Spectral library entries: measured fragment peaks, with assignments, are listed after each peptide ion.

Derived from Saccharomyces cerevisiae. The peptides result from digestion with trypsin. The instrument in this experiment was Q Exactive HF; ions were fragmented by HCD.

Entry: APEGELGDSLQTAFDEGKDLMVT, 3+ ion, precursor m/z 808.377
120.066 51 y1
120.081 61 imm F
129.103 24
136.076 31
159.092 21
201.124 28 y2-H2O
219.134 55 y2
227.102 20 PE internal
413.165 18 PEGE internal
484.203 27 b5
590.780 31
597.289 33 b6
658.307 17
698.299 25
715.445 17
769.335 31 b8
789.345 25
805.373 18
814.510 19
820.375 16
838.357 25 b9-H2O
856.368 37 b9
936.414 35
942.574 30
951.448 22 b10-H2O
969.453 41 b10
980.944 100 b19++
985.542 17
1007.456 25
1023.488 19
1035.484 16
1037.480 24 b20++
1048.491 25
1055.664 22
1097.520 33 b11
1154.543 18 y10
1156.706 21
1161.570 22
1180.546 21 b12-H2O
1198.560 17 b12
ID confidence: 98%

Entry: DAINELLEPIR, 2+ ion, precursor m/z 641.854
104.053 13
110.072 34
120.081 100
129.102 24
136.076 53
147.113 16
159.076 30 a2
169.134 12
173.129 22
175.119 34 y1
183.149 46 PI-CO internal
185.165 21
187.071 40 b2
197.129 15
199.181 11
200.140 15 IN-CO internal
201.123 34
211.144 66 PI internal
215.139 13
221.128 14
228.135 36 IN internal
229.118 12
231.171 16
233.166 12
244.093 29 NE internal
249.123 14
298.177 19
300.156 20 b3
324.228 28
357.176 25 INE internal
368.229 21 y3-NH3
385.256 76 y3
411.261 14
441.309 15
514.299 47 y4
543.240 14 b5
627.384 71 y5
740.468 58 y6
869.511 35 y7
983.553 81 y8
ID confidence: 99%

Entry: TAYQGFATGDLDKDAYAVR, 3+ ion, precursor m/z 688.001
101.071 14 imm Q
102.055 17
110.072 20
120.081 14 imm F
129.066 14
129.102 14
136.076 100 imm Y
145.097 26 a2
159.091 16
173.092 20 b2
175.119 12 y1
181.097 13
191.082 19
199.108 14
201.124 9
204.134 9
219.113 22 FA internal
227.102 21
235.120 9
243.133 8
267.116 13
292.130 11 YQ internal
322.155 13
453.246 12
487.267 12
558.763 23
559.264 28
574.299 10
579.325 11 y5
662.332 13 y12++
694.353 8 y6
697.849 12 y13++
799.896 22 y15++
822.447 9 y7
855.413 13 y16-NH3++
890.421 15
937.472 8 y8
1116.523 10
1117.521 12
1222.605 9 y11
ID confidence: 99%

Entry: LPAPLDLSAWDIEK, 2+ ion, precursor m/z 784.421
110.072 23
120.081 59
129.102 44 y1-H2O
130.087 23 y1-NH3
136.076 81
141.102 26 PA-CO internal
143.118 23
147.113 40 y1
159.092 39 imm W
169.097 44 PA internal
169.134 20
171.113 22
173.129 28 LS-CO internal
175.119 19
183.149 75 a2
201.124 21 LS internal
211.144 97 b2
216.098 25
219.134 27
227.103 31
282.181 32 b3
326.172 43 PLD internal
643.835 80 y11++
690.348 22 y5
727.870 26
761.383 22 y6
779.402 19
780.404 25
848.414 42 y7
927.480 24
961.503 33 y8
1013.509 25
1014.509 35
1076.529 59 y9
1143.554 21
1189.607 31 y10
1257.594 56
1286.663 100 y11
1356.667 26
1357.697 49 y12
ID confidence: 99%